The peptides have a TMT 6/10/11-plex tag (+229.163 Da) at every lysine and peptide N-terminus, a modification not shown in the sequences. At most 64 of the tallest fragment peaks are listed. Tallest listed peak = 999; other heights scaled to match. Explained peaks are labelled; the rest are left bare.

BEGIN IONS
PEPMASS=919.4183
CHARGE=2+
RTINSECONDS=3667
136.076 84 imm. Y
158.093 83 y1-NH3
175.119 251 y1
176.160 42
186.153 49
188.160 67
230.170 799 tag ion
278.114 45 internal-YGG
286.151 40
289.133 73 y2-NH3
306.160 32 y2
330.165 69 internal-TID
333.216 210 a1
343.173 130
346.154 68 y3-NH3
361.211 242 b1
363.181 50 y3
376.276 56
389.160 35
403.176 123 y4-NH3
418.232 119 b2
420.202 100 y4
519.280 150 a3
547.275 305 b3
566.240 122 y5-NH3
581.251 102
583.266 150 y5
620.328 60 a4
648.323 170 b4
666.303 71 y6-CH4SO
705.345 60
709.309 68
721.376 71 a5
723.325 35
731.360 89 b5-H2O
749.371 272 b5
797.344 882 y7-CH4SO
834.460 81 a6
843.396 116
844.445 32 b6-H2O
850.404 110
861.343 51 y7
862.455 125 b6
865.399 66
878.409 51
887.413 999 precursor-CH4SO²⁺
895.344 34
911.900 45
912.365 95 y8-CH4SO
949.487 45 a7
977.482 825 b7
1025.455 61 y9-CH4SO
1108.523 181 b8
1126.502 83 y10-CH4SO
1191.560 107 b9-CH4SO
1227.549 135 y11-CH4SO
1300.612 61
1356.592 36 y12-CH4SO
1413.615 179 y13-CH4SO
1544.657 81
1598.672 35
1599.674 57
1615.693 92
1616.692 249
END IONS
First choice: MGETTIDMM(ox)YGGMR, probability 0.80 / MGETTIDM(ox)MYGGMR, probability 0.05
Observed mass: 1836.822 Da

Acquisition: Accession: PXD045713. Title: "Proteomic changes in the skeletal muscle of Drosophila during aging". Origin (species): Drosophila melanogaster. Conditions of this sample: run type: fraction series; strain: w1118; material: thorax (skeletal muscle), male; mixed conditions: age 1 week and 8 weeks; fraction: 15. Enzymatic digestion was performed using trypsin. The spectra come from Orbitrap Fusion, and fragmentation was by HCD.